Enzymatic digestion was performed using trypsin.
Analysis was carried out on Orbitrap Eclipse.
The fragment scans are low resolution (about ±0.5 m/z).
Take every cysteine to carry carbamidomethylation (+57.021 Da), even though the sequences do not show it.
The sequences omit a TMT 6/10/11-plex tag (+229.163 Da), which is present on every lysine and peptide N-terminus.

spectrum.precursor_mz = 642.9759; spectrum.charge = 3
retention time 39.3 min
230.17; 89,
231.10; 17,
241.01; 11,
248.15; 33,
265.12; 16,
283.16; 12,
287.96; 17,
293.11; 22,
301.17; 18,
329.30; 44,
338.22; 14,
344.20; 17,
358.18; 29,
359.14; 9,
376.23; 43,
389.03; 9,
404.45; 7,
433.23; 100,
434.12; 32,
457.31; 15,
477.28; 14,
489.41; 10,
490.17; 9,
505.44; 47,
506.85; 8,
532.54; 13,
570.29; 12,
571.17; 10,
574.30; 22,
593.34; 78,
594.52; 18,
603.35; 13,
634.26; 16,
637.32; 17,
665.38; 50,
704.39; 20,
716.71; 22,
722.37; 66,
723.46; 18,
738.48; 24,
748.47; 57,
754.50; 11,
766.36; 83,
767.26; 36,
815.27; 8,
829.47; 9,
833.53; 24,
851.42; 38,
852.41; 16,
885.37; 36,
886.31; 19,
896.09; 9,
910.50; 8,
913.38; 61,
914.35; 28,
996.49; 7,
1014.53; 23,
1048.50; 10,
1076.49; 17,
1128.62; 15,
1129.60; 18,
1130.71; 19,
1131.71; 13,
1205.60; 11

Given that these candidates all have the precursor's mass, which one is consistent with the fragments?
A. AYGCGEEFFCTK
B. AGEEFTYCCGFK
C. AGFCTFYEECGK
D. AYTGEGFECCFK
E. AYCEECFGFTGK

C, which is AGFCTFYEECGK. b and y ion matches: 6 for A, 4 for B, 14 for C, 2 for D and 5 for E.

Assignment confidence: confident, 99%
Interpreted peaks: b(1) 301.17 | b(2) 358.18 | b(2) isotope 359.14 | y(1) 376.23 | y(2) 433.23 | y(2) isotope 434.12 | b(6)++ 457.31 | a(3) 477.28 | b(3) 505.44 | y(3) 593.34 | y(3) isotope 594.52 | b(8)++ 603.35 | b(4) 665.38 | y(4)-H2O 704.39 | y(4) 722.37 | y(4) isotope 723.46 | b(5) 766.36 | b(5) isotope 767.26 | y(5) 851.42 | y(5) isotope 852.41 | b(6) 913.38 | b(6) isotope 914.35 | y(6)-H2O 996.49 | y(6) 1014.53 | b(7) 1076.49 | b(8) 1205.60